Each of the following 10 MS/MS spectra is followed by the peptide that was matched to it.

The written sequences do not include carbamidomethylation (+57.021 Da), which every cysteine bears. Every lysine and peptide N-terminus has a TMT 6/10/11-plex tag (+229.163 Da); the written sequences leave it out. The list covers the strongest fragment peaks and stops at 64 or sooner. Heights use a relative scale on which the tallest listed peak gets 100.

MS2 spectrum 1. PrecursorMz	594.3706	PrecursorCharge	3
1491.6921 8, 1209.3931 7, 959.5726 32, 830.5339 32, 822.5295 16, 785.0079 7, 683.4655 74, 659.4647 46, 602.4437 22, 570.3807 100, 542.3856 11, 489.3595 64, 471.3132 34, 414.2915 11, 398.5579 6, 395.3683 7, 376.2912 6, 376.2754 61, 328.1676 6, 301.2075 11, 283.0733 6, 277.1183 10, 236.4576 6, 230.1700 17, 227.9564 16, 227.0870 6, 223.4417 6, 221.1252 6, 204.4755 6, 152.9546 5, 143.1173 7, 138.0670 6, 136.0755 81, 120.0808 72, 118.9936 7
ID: AIGVIFEYGLLK, 99%
Explained intensity: 85%
Cleavages seen: 11 of 11
Fragment matches: 120.0808 (imm. F); 136.0755 (imm. Y); 230.1700 (intact tag); 277.1183 (int(FE)); 301.2075 (b1); 376.2754 (y1); 414.2915 (b2); 471.3132 (b3); 489.3595 (y2); 542.3856 (a4); 570.3807 (b4); 602.4437 (y3); 659.4647 (y4); 683.4655 (b5); 822.5295 (y5); 830.5339 (b6); 959.5726 (b7)

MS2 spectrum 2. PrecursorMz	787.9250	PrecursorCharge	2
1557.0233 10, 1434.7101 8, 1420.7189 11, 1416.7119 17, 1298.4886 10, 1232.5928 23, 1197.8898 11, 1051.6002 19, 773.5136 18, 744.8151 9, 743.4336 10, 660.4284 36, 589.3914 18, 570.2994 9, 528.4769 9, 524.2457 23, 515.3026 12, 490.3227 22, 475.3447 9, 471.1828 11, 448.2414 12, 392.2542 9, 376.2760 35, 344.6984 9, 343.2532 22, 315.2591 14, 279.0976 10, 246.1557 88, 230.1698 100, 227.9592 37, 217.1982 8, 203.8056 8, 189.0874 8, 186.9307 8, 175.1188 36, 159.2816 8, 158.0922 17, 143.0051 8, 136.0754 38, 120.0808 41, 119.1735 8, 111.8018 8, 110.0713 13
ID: IFVALYDYDAR, 99%
Explained intensity: 63%
Cleavages seen: 8 of 10
Fragment matches: 120.0808 (imm. F); 136.0754 (imm. Y); 158.0922 (y1-NH3); 175.1188 (y1); 230.1698 (intact tag); 246.1557 (y2); 279.0976 (int(YD)); 315.2591 (a1); 343.2532 (b1); 490.3227 (b2); 524.2457 (y4); 589.3914 (b3); 660.4284 (b4); 773.5136 (b5); 1051.6002 (b7); 1232.5928 (y10)

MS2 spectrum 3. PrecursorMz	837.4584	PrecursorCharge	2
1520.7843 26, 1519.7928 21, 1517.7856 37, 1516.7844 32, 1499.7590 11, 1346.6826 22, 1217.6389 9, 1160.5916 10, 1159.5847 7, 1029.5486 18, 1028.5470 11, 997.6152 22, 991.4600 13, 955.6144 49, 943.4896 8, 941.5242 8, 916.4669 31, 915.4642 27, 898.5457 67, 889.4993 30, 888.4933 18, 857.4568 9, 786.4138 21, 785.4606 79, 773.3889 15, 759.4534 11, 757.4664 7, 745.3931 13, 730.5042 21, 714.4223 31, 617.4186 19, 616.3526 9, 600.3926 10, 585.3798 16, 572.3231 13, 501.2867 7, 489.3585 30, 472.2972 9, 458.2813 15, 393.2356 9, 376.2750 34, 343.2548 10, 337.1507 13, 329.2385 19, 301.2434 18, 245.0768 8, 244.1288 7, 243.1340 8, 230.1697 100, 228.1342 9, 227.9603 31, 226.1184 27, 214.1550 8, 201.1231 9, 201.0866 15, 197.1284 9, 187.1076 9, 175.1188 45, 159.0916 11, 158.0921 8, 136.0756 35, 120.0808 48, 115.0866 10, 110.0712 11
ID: VENVDEIMNLLR, 99%
Explained intensity: 27%
Cleavages seen: 8 of 11
Fragment matches: 158.0921 (y1-NH3); 175.1188 (y1); 230.1697 (intact tag); 301.2434 (a1); 329.2385 (b1); 458.2813 (b2); 572.3231 (b3); 759.4534 (y6); 786.4138 (b5); 888.4933 (y7); 915.4642 (b6); 916.4669 (b6 isotope); 1028.5470 (b7); 1159.5847 (b8); 1160.5916 (b8 isotope)

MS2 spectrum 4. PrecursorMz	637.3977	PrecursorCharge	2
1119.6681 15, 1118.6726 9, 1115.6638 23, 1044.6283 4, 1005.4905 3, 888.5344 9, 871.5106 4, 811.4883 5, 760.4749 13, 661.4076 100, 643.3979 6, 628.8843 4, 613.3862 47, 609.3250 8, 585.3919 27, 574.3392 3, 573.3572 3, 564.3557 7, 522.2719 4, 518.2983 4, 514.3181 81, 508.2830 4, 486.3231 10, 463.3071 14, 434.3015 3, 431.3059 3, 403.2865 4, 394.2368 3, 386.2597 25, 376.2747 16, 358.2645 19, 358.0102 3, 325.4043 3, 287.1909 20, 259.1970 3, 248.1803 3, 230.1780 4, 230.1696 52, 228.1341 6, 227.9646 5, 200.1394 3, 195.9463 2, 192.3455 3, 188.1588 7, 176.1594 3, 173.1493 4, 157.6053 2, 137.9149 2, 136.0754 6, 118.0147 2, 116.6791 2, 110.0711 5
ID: GVQVPTSK, 99%
Explained intensity: 76%
Cleavages seen: 7 of 7
Fragment matches: 200.1394 (int(VQ-CO)); 228.1341 (int(VQ)); 230.1696 (intact tag); 259.1970 (a1); 287.1909 (b1); 358.2645 (a2); 376.2747 (y1); 386.2597 (b2); 463.3071 (y2); 486.3231 (a3); 514.3181 (b3); 564.3557 (y3); 585.3919 (a4); 613.3862 (b4); 628.8843 (p-NH3 2+); 643.3979 (y4-H2O); 661.4076 (y4); 760.4749 (y5); 811.4883 (b6); 871.5106 (y6-NH3); 888.5344 (y6)

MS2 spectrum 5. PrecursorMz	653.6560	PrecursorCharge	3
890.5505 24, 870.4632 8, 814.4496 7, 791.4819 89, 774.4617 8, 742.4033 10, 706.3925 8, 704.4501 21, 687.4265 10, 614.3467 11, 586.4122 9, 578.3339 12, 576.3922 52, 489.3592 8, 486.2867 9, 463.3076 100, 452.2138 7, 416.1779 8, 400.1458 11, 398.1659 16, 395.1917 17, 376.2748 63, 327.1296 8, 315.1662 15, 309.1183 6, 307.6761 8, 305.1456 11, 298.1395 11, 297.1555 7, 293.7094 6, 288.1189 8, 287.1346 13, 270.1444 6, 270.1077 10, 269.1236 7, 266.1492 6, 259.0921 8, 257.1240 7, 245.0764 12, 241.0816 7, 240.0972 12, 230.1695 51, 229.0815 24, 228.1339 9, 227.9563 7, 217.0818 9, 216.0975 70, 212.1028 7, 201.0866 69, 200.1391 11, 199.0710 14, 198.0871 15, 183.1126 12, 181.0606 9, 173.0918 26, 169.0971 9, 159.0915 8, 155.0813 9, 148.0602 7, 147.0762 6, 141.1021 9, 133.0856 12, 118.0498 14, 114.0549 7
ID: QQQQQQQVQTIDEE, 90%
Explained intensity: 9%
Cleavages seen: 5 of 13
Fragment matches: 148.0602 (y1); 230.1695 (intact tag); 259.0921 (y2-H2O); 486.2867 (b2); 614.3467 (b3); 742.4033 (b4); 870.4632 (b5)

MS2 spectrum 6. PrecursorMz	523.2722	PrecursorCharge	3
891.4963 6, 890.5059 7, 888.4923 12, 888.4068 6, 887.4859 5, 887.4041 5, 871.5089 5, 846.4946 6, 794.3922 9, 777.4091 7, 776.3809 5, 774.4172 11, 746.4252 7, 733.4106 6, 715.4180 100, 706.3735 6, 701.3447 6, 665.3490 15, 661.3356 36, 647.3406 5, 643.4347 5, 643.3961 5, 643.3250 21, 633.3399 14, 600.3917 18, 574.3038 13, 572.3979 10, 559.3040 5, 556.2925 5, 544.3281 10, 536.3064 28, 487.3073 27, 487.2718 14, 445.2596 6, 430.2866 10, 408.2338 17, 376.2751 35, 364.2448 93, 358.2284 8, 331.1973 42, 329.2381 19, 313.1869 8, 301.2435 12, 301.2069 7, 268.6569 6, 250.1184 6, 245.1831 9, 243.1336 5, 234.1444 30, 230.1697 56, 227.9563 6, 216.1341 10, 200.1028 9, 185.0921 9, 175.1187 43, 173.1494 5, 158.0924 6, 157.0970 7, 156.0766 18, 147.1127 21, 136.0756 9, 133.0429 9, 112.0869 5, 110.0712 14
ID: AGESSLEECK, 99%
Explained intensity: 31%
Cleavages seen: 9 of 9
Fragment matches: 133.0429 (imm. C(cam)); 230.1697 (intact tag); 268.6569 (y2 2+); 301.2069 (b1); 358.2284 (b2); 376.2751 (y1); 487.2718 (b3); 536.3064 (y2); 556.2925 (b4-H2O); 574.3038 (b4); 633.3399 (a5); 643.3250 (b5-H2O); 647.3406 (y3-H2O); 661.3356 (b5); 665.3490 (y3); 746.4252 (a6); 774.4172 (b6); 776.3809 (y4-H2O); 794.3922 (y4)

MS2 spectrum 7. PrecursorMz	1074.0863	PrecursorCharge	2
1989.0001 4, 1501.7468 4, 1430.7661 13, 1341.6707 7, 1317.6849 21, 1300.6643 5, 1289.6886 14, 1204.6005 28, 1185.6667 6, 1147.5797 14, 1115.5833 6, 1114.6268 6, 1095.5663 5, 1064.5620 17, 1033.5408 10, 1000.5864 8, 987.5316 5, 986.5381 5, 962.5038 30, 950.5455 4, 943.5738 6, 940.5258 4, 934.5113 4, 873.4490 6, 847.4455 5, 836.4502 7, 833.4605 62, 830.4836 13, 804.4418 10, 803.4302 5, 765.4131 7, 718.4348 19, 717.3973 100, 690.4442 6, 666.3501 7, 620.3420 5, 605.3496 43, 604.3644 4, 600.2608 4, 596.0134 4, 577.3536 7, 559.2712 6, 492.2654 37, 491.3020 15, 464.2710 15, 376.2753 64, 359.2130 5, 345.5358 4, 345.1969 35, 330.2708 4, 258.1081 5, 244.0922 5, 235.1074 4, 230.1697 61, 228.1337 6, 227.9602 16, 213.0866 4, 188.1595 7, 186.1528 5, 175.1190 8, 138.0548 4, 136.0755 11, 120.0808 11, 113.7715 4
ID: DFLLDEANGLLPEDK, 99%
Explained intensity: 74%
Cleavages seen: 14 of 14
Fragment matches: 120.0808 (imm. F); 230.1697 (intact tag); 345.1969 (b1); 376.2753 (y1); 464.2710 (a2); 491.3020 (y2); 492.2654 (b2); 577.3536 (a3); 605.3496 (b3); 620.3420 (y3); 717.3973 (y4); 718.4348 (b4); 830.4836 (y5); 833.4605 (b5); 934.5113 (a6); 943.5738 (y6); 962.5038 (b6); 1000.5864 (y7); 1033.5408 (b7); 1114.6268 (y8); 1147.5797 (b8); 1185.6667 (y9); 1204.6005 (b9); 1289.6886 (a10); 1300.6643 (b10-NH3); 1317.6849 (b10); 1430.7661 (b11)

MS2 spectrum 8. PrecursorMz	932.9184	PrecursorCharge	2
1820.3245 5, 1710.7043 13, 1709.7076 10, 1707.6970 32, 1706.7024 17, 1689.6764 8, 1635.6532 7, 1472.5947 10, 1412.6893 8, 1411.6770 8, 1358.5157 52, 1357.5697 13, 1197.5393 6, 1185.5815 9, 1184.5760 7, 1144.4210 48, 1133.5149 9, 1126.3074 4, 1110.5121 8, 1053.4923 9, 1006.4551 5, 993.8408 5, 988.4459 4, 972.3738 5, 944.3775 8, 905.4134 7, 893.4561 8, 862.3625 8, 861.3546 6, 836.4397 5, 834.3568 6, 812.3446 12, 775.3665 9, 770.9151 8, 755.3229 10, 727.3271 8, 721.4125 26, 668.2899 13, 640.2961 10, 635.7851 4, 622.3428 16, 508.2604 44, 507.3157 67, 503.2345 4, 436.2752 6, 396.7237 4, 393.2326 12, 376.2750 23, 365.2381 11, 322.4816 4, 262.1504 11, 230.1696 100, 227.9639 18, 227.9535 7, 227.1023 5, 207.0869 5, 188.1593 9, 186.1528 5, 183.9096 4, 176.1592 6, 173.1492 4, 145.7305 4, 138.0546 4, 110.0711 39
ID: YDCSGCGDVDMK, 99%
Explained intensity: 61%
Cleavages seen: 11 of 11
Fragment matches: 230.1696 (intact tag); 365.2381 (a1); 376.2750 (y1); 393.2326 (b1); 507.3157 (y2); 508.2604 (b2); 622.3428 (y3); 640.2961 (a3); 668.2899 (b3); 721.4125 (y4); 727.3271 (a4); 755.3229 (b4); 812.3446 (b5); 836.4397 (y5); 893.4561 (y6); 944.3775 (a6); 972.3738 (b6); 1053.4923 (y7); 1110.5121 (y8); 1144.4210 (b8); 1197.5393 (y9); 1357.5697 (y10); 1358.5157 (b10); 1472.5947 (y11)

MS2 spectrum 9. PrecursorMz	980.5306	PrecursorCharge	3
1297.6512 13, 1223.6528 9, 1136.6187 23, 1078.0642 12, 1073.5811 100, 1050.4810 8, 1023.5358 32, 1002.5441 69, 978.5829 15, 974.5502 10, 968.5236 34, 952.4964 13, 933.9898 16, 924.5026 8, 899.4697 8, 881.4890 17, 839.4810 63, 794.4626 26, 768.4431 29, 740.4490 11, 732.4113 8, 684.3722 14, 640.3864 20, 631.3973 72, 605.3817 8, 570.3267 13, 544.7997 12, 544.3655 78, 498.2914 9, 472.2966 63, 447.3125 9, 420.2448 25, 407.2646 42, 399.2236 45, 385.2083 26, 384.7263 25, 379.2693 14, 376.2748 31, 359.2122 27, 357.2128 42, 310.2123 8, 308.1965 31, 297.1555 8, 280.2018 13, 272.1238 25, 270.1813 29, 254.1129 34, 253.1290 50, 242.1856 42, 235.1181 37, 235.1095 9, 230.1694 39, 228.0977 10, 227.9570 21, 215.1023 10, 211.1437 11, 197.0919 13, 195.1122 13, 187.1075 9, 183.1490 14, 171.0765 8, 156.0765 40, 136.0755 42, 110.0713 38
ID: EIPAQAYAPPIVYNSQSSYSPAK, 90%
Explained intensity: 56%
Cleavages seen: 15 of 22
Fragment matches: 136.0755 (imm. Y); 183.1490 (int(IP-CO)); 195.1122 (int(PP)); 211.1437 (int(IP)); 230.1694 (intact tag); 235.1095 (int(AY)); 297.1555 (int(PAQ)); 308.1965 (int(PPI)); 310.2123 (int(PIV)); 359.2122 (b1); 376.2748 (y1); 407.2646 (int(PPIV)); 447.3125 (y2); 472.2966 (b2); 544.3655 (y3); 570.3267 (int(PPIVY)); 631.3973 (y4); 640.3864 (b4); 684.3722 (int(PPIVYN)); 740.4490 (a5); 768.4431 (b5); 794.4626 (y5); 839.4810 (b6); 881.4890 (y6); 933.9898 (y15 2+); 968.5236 (y7); 974.5502 (a7); 1002.5441 (b7); 1073.5811 (b8); 1297.6512 (y10)

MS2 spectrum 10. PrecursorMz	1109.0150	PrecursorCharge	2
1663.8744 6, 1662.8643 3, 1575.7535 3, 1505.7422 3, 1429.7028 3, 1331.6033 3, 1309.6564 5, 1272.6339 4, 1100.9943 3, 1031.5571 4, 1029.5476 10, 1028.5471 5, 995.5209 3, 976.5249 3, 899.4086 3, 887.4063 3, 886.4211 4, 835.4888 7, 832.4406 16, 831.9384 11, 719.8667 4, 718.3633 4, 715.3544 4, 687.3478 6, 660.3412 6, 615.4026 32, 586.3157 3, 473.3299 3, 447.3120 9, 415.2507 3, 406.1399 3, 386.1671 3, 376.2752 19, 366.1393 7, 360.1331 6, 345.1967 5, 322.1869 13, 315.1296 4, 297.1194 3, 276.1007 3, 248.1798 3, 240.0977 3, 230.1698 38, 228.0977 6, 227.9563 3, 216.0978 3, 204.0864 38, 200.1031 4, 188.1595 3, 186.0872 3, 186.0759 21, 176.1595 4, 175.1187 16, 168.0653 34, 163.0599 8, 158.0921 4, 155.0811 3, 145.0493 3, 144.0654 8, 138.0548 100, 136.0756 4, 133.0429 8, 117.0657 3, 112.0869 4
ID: GQGNQGDQGEQGNQGPNFR, 90%
Explained intensity: 16%
Cleavages seen: 6 of 18
Fragment matches: 112.0869 (imm. R-NH3); 158.0921 (y1-NH3); 175.1187 (y1); 230.1698 (intact tag); 322.1869 (y2); 415.2507 (b2); 586.3157 (b4); 718.3633 (y6); 886.4211 (b7); 1331.6033 (y12)

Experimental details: Species of origin: Drosophila melanogaster. Conditions of this sample: material: embryos; time: 18-24 h after egg laying; extract: anti-HA immunoprecipitation; mixed conditions: BRWD3-HA IP and Oregon-R control IP, 3 replicates each. Digestion enzyme: trypsin. Acquisition details: instrument Orbitrap Fusion, fragmentation HCD.